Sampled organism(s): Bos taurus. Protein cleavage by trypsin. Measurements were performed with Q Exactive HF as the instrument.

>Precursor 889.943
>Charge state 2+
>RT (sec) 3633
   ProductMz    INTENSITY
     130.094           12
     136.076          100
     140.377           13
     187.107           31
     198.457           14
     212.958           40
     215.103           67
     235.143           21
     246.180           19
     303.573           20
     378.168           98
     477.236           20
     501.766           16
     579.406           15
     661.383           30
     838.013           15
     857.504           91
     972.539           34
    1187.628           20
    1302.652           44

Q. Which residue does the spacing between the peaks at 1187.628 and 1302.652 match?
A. Difference 115.024, in line with aspartate (D) (residue mass 115.027).

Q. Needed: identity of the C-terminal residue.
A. That is lysine (K).

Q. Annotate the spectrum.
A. 246.180 is y2; 661.383 is y6; 857.504 is y8; 972.539 is y9; 1187.628 is y11; 1302.652 is y12; 215.103 is b2; 378.168 is b3; 477.236 is b4; 187.107 is a2; 136.076 is immonium Y

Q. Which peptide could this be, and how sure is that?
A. DVYVDSQDPVSSLQVK [0.99]

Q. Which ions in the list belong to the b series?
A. b2, b3 and b4.

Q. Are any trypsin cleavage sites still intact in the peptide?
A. No.